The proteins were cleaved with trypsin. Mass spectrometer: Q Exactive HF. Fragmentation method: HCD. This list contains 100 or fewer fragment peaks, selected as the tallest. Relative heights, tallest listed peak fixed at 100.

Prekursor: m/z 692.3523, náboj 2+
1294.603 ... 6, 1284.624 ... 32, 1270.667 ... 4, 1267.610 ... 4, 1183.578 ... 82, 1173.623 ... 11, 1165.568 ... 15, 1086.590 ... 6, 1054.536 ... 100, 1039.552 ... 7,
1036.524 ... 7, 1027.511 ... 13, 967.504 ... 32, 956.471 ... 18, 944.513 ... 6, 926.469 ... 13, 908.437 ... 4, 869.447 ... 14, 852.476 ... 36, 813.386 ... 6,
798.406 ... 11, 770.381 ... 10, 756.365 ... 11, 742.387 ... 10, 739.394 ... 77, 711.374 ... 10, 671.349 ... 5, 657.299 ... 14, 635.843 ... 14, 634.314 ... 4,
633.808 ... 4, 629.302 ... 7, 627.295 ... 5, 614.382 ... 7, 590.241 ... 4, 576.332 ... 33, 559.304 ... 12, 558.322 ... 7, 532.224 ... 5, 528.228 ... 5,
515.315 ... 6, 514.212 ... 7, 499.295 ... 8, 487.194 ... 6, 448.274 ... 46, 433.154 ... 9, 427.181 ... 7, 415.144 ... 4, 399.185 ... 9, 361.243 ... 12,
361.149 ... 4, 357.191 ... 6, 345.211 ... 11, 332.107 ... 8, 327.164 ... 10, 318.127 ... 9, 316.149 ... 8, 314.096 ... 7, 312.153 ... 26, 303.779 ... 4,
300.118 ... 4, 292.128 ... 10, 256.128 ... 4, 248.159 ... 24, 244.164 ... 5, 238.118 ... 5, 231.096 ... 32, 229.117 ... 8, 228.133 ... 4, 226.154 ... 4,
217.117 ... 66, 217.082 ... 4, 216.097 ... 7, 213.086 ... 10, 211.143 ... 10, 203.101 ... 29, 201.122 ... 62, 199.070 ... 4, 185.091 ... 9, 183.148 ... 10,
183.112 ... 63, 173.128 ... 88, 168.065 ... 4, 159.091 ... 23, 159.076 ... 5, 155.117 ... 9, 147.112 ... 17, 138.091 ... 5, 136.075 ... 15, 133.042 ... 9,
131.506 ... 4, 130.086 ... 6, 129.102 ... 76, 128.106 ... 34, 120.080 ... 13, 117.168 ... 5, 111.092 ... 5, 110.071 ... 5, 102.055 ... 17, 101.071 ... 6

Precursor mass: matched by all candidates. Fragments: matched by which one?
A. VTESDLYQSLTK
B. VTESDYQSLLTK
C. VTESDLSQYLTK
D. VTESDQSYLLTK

A fits best.

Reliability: secure, 99%
Interpreted peaks: imm. Q at 101.071; imm. E at 102.055; y1-H2O at 129.102; y1-NH3 at 130.086; imm. Y at 136.075; y1 at 147.112; a2 at 173.128; b2-H2O at 183.112; internal-ES-H2O at 199.070; b2 at 201.122; internal-TE-CO at 203.101; internal-TE-H2O at 213.086; internal-QS at 216.097; internal-ES at 217.082; internal-DL at 229.117; internal-TE at 231.096; y2 at 248.159; internal-YQ at 292.128; internal-TES-H2O at 300.118; b3-H2O at 312.153; internal-ESD-H2O at 314.096; internal-SDL at 316.149; internal-TES at 318.127; internal-ESD at 332.107; y3 at 361.243; b4-H2O at 399.185; internal-TESD at 433.154; y4 at 448.274; b5-H2O at 514.212; b5 at 532.224; y5-H2O at 558.322; y5-NH3 at 559.304; y5 at 576.332; b6-H2O at 627.295; y11-H2O²⁺ at 633.808; y11-H2O²⁺ iso1 at 634.314; y6 at 739.394; y7 at 852.476; y8 at 967.504; y9-H2O at 1036.524; y9 at 1054.536; y10-H2O at 1165.568; y10 at 1183.578; y11-NH3 at 1267.610; y11 at 1284.624